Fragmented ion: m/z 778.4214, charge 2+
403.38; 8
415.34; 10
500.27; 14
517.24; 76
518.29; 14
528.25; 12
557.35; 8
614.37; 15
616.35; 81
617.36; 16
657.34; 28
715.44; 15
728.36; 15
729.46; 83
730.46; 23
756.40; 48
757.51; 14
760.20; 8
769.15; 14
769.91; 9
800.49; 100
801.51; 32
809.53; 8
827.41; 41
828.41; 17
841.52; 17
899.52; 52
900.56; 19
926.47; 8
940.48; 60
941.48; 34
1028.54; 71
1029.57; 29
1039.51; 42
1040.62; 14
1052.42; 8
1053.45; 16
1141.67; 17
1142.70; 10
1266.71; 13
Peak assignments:
403.38: y_3 +IDR
517.24: y_4 +N
616.35: y_5 +V
729.46: y_6 +I
800.49: y_7 +A
899.52: y_8 +V
1028.54: y_9 +E
1141.67: y_10 +I
415.34: b_4
528.25: b_5 +I
657.34: b_6 +E
756.40: b_7 +V
827.41: b_8 +A
940.48: b_9 +I
1039.51: b_10 +V
1266.71: b_12 +NI
809.53: b_8-H2O
728.36: a_7
500.27: a_5 or y_4-NH3
518.29: y_4 M+1
617.36: y_5 M+1
730.46: y_6 M+1
757.51: b_7 M+1
801.51: y_7 M+1
828.41: b_8 M+1
900.56: y_8 M+1
941.48: b_9 M+1
1029.57: y_9 M+1
1040.62: b_10 M+1
1142.70: y_10 M+1
Sequence: VADEIEVAIVNIDR
ID confidence: leaning
Next best: VGEEIEVAIVNIDR (doubtful)
Different peptides fit this precursor.
Precursor neutral mass: 1554.828 Da

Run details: Species listed for the study: Bathymodiolus thermophilus and Bathymodiolus azoricus. Sample conditions: material: gill tissue. The proteins were cleaved with trypsin. Expect fragment mass errors of up to 0.5 m/z.